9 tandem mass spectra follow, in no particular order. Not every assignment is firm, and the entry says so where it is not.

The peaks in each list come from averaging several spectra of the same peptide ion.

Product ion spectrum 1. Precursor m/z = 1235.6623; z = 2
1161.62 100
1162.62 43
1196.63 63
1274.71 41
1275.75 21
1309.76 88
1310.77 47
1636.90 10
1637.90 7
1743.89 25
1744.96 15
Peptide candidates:
1. (itraq8)-N(deam)GVEEVLDLGPLSDFEK(itraq8) [strong, 90%]
Elemental formula: C96[13C]14H176N24[15N]2O37; Intensity explained: 100%
Explained peaks: 1196.63: y8, 1309.76: y9 +L, 1636.90: y12 +VLD, 1161.62: b8, 1274.71: b9 +L, 1743.89: b14, 1162.62: b8 isotope, 1275.75: b9 isotope, 1310.77: y9 isotope, 1637.90: y12 isotope, 1744.96: b14 isotope

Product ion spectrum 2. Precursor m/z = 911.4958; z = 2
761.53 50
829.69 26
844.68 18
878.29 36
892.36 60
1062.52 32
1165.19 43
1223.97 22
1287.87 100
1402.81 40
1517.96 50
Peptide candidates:
1. (itraq8)-DDILADFYNK(itraq8) [strong, 90%]
Elemental formula: C69[13C]14H128N18[15N]2O25; Intensity explained: 40%
Explained peaks: 1287.87: y8, 1402.81: y9 +D, 761.53: b4

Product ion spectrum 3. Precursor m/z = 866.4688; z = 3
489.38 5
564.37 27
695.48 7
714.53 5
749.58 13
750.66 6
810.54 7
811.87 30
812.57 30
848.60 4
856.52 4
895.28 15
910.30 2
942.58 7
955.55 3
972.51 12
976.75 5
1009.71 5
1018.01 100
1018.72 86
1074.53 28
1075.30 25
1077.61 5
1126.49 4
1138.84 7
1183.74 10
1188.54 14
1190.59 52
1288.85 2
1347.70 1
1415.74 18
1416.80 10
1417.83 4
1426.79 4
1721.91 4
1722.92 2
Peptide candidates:
1. (itraq8)-LAIIDPTSGDQPLYNEDK(itraq8) [weak, 60%]
2. something unlisted [weak, 40%]
Explained peaks: 695.48: y3 +EDK(itraq8), 972.51: y5 +YN, 489.38: b2 +(itraq8)-LA, 1415.74: b11, 895.28: b14²⁺ +PLY, 1074.53: b17²⁺ +NED, 955.55: y5-NH3, 812.57: b5-H2O, 1416.80: b11 isotope

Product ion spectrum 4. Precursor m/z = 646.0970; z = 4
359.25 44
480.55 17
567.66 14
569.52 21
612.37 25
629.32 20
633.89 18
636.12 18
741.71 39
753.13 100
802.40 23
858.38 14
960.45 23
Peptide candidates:
1. (itraq8)-DVLDGSSVGFVETLEADLAALR [weak, 60%]
2. something unlisted [weak, 40%]
Explained peaks: 359.25: y3 +ALR, 858.38: y8, 753.13: y14²⁺, 802.40: y15²⁺ +V, 960.45: b7-H2O

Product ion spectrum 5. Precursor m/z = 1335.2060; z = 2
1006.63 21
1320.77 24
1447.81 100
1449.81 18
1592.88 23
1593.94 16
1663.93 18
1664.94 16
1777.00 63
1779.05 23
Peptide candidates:
1. (itraq8)-SNQGSDLAELQPASEGSPLLVPR [weak, 60%]
2. something unlisted [weak, 40%]
Explained peaks: 1592.88: y15, 1663.93: y16 +A, 1777.00: y17 +L, 1006.63: b7, 1447.81: b11, 1593.94: y15 isotope, 1664.94: y16 isotope

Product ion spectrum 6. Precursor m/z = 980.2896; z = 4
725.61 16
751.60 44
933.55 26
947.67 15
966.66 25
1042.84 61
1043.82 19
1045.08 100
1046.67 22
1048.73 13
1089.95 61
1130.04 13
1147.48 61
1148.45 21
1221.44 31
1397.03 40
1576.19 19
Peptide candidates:
1. (itraq8)-IITHPNFNGNTLDNDIMLIK(itraq8)LSSPATLNSR [weak, 60%]
2. something unlisted [weak, 40%]
Explained peaks: 1130.04: y28³⁺, 1042.84: b16²⁺, 1221.44: b19²⁺ +MLI, 751.60: b4-H2O

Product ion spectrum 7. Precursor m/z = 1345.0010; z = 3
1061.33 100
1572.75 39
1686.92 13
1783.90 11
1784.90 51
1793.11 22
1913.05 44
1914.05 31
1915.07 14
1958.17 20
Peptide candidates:
1. (itraq8)-DIDYSSGDVC(cam)GVLVQYPGTEGEVLDYAEFVK(itraq8) [weak, 60%]
2. something unlisted [weak, 40%]
Explained peaks: 1958.17: y15, 1061.33: y16²⁺ +Y, 1572.75: b12, 1784.90: b14 +LV, 1913.05: b15 +Q, 1914.05: b15 isotope

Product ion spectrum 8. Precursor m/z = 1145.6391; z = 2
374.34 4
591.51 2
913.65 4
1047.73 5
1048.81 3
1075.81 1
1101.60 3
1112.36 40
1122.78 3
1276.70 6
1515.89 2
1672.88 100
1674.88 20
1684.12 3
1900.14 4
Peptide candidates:
1. (itraq8)-SLIPVVTN(deam)PSTGLVFGNNR [very weak, 25%]
2. (itraq8)-SLIPVVTNPSTGLVFGNN(deam)R [very weak, 15%]
3. (itraq8)-SLIPVVTNPSTGLVFGN(deam)NR [very weak, 15%]
4. something unlisted [weak, 45%]
Explained peaks for the leading candidate: 1276.70: y12, 1672.88: y16, 913.65: b6, 1684.12: b14, 1047.73: y10-NH3, 1101.60: a8, 1048.81: y10-NH3 isotope

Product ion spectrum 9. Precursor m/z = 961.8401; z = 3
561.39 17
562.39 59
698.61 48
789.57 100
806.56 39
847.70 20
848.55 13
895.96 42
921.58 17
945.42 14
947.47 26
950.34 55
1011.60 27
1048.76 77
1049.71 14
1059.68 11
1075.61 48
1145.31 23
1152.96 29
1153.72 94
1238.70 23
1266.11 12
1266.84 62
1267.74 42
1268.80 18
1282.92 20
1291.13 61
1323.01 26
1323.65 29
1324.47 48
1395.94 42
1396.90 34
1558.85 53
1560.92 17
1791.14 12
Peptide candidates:
1. (itraq8)-AIGFIDTMIEYSYNN(deam)GPIQK(itraq8) [moderate, 75%]
2. (itraq8)-AIGFIDTMIEYSYN(deam)NGPIQK(itraq8) [very weak, 15%]
Explained peaks for the leading candidate: 789.57: y4, 1075.61: y7 +NN(deam)G, 1238.70: y8 +Y, 806.56: b5, 921.58: b6 +D, 1153.72: b8 +TM, 1266.84: b9 +I, 1395.94: b10 +E, 698.61: b10²⁺, 1558.85: b11 +Y, 1152.96: b18²⁺, 561.39: y2-H2O, 562.39: y2-NH3, 895.96: b13-H2O²⁺, 1267.74: b9 isotope, 1396.90: b10 isotope

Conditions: Material from Arabidopsis thaliana was analysed. Precursor fragmentation: CID. Fragment masses are of low resolution, good to about 0.5 m/z.